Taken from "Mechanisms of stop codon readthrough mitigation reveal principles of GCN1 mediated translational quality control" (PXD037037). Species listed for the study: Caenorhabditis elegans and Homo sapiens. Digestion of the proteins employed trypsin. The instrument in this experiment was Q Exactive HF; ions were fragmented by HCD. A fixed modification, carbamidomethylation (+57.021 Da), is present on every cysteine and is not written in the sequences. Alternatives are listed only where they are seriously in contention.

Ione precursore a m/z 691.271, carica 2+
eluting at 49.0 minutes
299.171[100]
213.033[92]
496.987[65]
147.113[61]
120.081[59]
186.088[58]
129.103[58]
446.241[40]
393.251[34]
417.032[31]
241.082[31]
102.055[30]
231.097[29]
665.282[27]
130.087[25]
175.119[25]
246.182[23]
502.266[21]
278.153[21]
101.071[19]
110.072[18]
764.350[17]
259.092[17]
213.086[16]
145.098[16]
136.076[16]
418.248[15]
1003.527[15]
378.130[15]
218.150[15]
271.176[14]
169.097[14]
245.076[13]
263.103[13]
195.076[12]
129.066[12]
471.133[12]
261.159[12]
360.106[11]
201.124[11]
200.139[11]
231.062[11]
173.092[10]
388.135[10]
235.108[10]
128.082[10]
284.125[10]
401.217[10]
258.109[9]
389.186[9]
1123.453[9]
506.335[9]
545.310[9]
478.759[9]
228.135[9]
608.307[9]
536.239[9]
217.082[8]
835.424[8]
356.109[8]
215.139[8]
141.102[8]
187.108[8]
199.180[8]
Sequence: EEDDEVEEEMK
Est. probability: 0.99
Modified residues: none
Calculated mass: 1380.5239 Da
Backbone bonds with an ion: 6 of 10
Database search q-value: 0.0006
Organism: Caenorhabditis elegans
Precursor neutral mass: 1380.527 Da
Matched peaks: 102.055 a1, 129.103 y1-H2O, 130.087 y1-NH3, 147.113 y1, 231.097 a2, 241.082 b2-H2O, 259.092 b2, 278.153 y2, 356.109 b3-H2O, 360.106 internal EDD, 388.135 internal EEE, 389.186 y3-H2O, 471.133 b4-H2O, 536.239 y4, 665.282 y5, 764.350 y6, 1123.453 y9